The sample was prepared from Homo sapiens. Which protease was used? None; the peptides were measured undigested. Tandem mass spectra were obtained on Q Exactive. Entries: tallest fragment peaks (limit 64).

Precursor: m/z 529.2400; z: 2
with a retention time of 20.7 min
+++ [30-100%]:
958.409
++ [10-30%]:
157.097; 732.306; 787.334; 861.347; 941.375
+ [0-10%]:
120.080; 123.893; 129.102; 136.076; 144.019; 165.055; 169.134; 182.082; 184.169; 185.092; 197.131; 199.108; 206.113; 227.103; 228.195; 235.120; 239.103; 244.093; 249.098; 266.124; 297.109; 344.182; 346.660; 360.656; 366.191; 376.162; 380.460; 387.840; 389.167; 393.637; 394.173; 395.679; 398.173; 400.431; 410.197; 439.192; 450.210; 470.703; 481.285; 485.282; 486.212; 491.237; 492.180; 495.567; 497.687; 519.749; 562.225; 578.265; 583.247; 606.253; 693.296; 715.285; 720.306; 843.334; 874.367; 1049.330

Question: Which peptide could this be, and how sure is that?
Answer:
#1 VPENNQHGY (confidence 99%)

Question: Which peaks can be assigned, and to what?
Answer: immonium Y = 136.076 | a2+ = 169.134 | y1+ = 182.082 | b2+ = 197.131 | int(PE-CO) = 199.108 | int(PE) = 227.103 | y2+ = 239.103 | int(EN) = 244.093 | int(QH) = 266.124 | y3+ = 376.162 | b7++ = 410.197 | y8-H2O++ = 470.703 | y4-H2O+ = 486.212 | int(PENNQ) = 583.247 | y6-NH3+ = 715.285 | int(PENNQH) = 720.306 | y6+ = 732.306 | y7-H2O+ = 843.334 | y7+ = 861.347 | y8-NH3+ = 941.375 | y8+ = 958.409

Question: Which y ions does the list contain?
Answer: y1, y2, y3, y6, y7 and y8.

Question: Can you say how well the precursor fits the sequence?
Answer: We calculate m/z 529.2385, so the error is +2.8 ppm.

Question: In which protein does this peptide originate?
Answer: Dipeptidyl peptidase 9 (DPP9, Q86TI2), residues 773 to 781.

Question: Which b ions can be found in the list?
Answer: b2 and b7.